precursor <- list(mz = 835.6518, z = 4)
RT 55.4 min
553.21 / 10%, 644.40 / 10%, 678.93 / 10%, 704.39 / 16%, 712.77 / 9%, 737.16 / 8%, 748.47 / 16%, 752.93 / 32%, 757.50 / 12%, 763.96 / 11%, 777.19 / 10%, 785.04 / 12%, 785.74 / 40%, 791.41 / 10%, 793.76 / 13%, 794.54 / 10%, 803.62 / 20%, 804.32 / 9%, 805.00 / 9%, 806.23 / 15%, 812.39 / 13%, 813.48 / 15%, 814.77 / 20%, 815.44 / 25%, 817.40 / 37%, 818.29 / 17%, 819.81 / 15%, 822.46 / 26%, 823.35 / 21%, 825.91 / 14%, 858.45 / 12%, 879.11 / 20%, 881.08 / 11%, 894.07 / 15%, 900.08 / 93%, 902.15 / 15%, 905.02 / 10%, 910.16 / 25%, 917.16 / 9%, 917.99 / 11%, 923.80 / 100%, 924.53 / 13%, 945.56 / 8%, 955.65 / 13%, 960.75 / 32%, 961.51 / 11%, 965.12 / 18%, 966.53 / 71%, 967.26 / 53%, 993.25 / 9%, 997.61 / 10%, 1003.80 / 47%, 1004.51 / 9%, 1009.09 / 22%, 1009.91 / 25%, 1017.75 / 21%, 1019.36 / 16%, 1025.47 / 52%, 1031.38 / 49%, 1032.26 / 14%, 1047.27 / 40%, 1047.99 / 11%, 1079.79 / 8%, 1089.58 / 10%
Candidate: EALQEAGM[Oxidation]DKDTSQNVEHIHGTNILIDDTK isolated at M+1 (confidence 85%)
Modifications: oxidation on M8
Theoretical neutral mass: 3337.5732 Da
Share of listed intensity explained: 35%
Bonds covered: 9 of 29
Protein: Elongation factor 2 (fusA, A0A558GC71)
Position in protein: 518-547
Species: Haloferax volcanii
Measured neutral mass: 3338.578 Da (M+1 peak)
Order not shown by the fragments: E1-A2, L3-Q4, G7-T12, S13-Q14, N15-N23, L25-D28, T29-K30
Fragment annotation:
| m/z | ion |
|---|---|
| 704.39 | y6 |
| 817.40 | y7 |
| 818.29 | y7+i |
| 900.08 | y24^3 |
| 910.16 | y16^2 |
| 923.80 | y25^3 |
| 966.53 | y26^3 |
| 1017.75 | y18^2 |
| 1031.38 | b28^3 |
| 1047.27 | y28^3 |
| 1089.58 | y10 or b10 |

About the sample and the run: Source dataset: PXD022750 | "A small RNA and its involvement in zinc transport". organism=Haloferax volcanii. The protein sample was treated with trypsin for digestion. Instrument: LTQ Orbitrap Velos, CID. MS2 resolution: low (0.5 m/z tolerance).